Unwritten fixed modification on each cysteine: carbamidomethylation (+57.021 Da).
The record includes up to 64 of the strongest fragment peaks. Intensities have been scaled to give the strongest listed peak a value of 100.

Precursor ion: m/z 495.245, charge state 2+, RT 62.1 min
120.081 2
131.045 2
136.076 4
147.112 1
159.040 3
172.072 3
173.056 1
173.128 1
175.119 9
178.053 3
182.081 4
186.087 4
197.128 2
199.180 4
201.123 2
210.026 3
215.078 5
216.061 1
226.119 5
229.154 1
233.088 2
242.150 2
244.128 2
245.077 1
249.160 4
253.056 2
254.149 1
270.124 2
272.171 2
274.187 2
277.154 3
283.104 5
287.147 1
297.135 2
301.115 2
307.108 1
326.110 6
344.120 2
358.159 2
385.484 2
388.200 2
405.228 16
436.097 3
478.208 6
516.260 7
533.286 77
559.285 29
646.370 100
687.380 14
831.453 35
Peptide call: [Carbamyl]-DGQLQMVR (highly likely)
Chemical formula: C39H68N14O14S | Calculated monoisotopic mass: 988.4760 Da | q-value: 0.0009 | Protein: Tenascin-X (TNXB, P22105)
What each peak is: 131.045 [a(1)], 159.040 [b(1)], 175.119 [y(1)], 186.087 [internal GQ], 216.061 [b(2)], 242.150 [internal QL], 274.187 [y(2)], 326.110 [b(3)-H2O], 344.120 [b(3)], 388.200 [y(3)-NH3], 405.228 [y(3)], 516.260 [y(4)-NH3], 533.286 [y(4)], 646.370 [y(5)], 831.453 [y(7)]

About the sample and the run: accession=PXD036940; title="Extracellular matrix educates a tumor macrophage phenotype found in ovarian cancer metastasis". organism=Homo sapiens. Recorded for this sample: clinical group: ovarian cancer metastasis; extract: ECM enrichment, urea solubilization, trypsin digest. Digest: trypsin. Spectra from Q Exactive.